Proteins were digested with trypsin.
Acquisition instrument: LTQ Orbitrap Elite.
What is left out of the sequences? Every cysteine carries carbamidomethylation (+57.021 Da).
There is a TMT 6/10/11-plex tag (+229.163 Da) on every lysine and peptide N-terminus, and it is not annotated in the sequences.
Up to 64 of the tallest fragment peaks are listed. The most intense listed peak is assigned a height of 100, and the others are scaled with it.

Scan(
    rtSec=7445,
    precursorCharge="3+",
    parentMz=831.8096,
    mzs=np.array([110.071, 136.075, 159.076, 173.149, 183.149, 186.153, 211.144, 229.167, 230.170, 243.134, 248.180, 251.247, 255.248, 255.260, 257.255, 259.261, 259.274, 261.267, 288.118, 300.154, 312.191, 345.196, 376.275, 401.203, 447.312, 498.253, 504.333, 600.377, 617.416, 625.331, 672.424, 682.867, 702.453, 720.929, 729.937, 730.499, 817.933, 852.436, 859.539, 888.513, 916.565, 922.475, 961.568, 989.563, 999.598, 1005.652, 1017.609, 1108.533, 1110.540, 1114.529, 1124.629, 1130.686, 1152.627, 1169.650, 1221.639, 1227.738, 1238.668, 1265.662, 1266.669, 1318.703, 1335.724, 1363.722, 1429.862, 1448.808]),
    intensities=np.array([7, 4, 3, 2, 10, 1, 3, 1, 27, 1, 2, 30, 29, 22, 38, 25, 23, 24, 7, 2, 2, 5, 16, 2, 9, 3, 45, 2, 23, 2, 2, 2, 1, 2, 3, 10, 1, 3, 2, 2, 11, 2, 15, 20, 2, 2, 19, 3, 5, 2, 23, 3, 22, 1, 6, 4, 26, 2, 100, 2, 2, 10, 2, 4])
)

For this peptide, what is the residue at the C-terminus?
Lysine (K).

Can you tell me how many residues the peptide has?
17 amino acid residues.

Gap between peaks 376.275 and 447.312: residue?
Gap 71.037: alanine (A), residue mass 71.037.

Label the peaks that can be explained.
ion	m/z
y1 +K	376.275
y2 +A	447.312
y3 +G	504.333
y4 +I	617.416
y5 +L	730.499
y6 +E	859.539
y7 +G	916.565
y8 +T	1017.609
y9 +I	1130.686
y10 +P	1227.738
b1 +D	345.196
b2 +K	702.453
b4 +EG	888.513
b5 +T	989.563
b6 +Y	1152.627
b7 +N	1266.669
b8 +P	1363.722
b11(2+) +ITG	817.933
y8-18	999.598
a5	961.568
a6	1124.629
a7	1238.668
a8	1335.724
internal-GT	159.076
internal-PI-28	183.149
internal-PI	211.144
internal-EL	243.134
internal-EGT	288.118
internal-GEL	300.154
internal-PIT	312.191
internal-ITGE	401.203
internal-PITGE	498.253
immonium Y	136.075
cleaved tag	230.170

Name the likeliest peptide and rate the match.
{"DKEGTYNPITGELIGAK": 0.99}

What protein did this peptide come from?
Microtubule-associated protein Jupiter (MGAL_10B036561, A0A8B6CCQ8), residues 459 to 475.

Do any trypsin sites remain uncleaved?
The missed-cleavage count is 1, with no cut after K2.